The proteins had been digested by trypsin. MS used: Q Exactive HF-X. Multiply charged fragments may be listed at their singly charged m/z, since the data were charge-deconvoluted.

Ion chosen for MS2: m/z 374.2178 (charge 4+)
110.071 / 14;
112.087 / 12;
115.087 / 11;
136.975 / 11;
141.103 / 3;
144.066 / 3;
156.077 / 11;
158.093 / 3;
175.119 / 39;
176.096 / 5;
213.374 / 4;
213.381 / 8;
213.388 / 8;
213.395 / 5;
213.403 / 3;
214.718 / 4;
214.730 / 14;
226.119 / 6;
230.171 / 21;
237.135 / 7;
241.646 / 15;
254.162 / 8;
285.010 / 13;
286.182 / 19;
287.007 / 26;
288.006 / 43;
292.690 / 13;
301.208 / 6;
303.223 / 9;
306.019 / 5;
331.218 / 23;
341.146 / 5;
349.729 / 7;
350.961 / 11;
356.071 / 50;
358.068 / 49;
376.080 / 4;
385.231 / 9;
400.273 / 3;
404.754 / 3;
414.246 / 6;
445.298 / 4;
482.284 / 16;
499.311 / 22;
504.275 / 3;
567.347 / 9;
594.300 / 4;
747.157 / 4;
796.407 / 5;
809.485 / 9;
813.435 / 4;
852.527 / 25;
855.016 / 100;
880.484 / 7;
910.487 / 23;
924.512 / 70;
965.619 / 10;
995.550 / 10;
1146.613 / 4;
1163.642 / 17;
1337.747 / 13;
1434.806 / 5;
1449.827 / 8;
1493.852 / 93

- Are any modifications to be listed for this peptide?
  Yes, record a TMT 6/10/11-plex tag on the N-terminus.

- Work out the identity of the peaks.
  parent+ 1493.852
b6+ 924.512
y1+ 175.119
y8+ 910.487
b1+ 331.218
y4+ 499.311
whole tag 230.171
b9+ 1163.642
y4-NH3+ 482.284
y4-NH3++ 241.646
b3++ 292.690
imm. R-NH3 112.087
b7+ 995.550
b5+ 809.485
b3-NH3+ 567.347
a1+ 303.223
y3-NH3+ 385.231
y7-NH3+ 796.407
internal PQD 341.146
y7+ 813.435
b9-NH3+ 1146.613
internal PRPQD 594.300
y1-NH3+ 158.093
a2+ 400.273

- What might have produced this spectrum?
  {"[TMT6plex]-TPRPQDAPARR": 0.99}

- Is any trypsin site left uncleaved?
  1, on the C-terminal side of R10.

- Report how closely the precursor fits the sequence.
  Theory gives m/z 374.2179; the error is then -0.3 ppm.

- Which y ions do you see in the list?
  y1, y4, y7 and y8.

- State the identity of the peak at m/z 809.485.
  The peak at m/z 809.485 is assigned to b5+, which represents the first 5 residues (TPRPQ), charge 1+.